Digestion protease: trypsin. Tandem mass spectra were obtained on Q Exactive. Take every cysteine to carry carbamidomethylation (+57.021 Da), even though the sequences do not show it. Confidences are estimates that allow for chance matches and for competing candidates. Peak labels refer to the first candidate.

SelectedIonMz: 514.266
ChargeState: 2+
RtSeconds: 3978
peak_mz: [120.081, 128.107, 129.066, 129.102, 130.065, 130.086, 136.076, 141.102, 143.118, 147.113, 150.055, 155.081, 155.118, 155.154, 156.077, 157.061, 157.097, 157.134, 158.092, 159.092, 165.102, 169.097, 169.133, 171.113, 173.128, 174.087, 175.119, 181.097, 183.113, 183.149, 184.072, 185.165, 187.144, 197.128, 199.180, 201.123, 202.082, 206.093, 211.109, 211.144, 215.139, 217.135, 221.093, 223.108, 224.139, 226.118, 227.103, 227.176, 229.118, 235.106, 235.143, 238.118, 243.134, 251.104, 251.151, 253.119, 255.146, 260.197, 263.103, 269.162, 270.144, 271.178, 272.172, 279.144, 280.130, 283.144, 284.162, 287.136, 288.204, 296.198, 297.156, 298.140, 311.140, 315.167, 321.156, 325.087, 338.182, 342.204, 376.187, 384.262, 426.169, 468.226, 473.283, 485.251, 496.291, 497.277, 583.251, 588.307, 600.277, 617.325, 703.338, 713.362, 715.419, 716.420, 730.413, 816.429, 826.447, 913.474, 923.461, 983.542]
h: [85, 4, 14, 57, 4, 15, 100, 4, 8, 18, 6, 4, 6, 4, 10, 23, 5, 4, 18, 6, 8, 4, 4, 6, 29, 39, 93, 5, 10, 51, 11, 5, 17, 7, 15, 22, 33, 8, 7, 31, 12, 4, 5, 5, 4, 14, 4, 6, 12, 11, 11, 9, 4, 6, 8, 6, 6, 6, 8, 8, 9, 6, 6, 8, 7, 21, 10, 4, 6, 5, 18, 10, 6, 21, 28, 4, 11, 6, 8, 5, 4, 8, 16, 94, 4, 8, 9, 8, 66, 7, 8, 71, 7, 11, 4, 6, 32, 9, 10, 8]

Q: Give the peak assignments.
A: 175.119 y1 +R; 338.182 y2 +Y; 485.251 y3 +F; 600.277 y4 +D; 713.362 y5 +I; 826.447 y6 +L; 913.474 y7 +S; 202.082 b2 +NS; 315.167 b3 +L; 158.092 y1-NH3; 321.156 y2-NH3; 468.226 y3-NH3; 583.251 y4-NH3; 184.072 b2-H2O; 297.156 b3-H2O; 298.140 b3-NH3; 174.087 a2; 173.128 internal SL-CO; 183.113 internal SL-H2O; 199.180 internal LI-CO; 201.123 internal SL; 227.176 internal LI; 229.118 internal ID; 235.106 internal DF-CO; 263.103 internal DF; 283.144 internal FY-CO; 311.140 internal FY; 342.204 internal LID; 376.187 internal IDF; 426.169 internal DFY; 120.081 immonium F; 136.076 immonium Y

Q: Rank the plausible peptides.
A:
1. NSLIDFYR 99%

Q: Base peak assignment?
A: That's immonium Y at m/z 136.076, in other words the immonium ion of tyrosine.

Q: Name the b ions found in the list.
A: b2 and b3.

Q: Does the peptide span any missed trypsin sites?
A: No, none.

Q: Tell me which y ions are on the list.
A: y1, y2, y3, y4, y5, y6 and y7.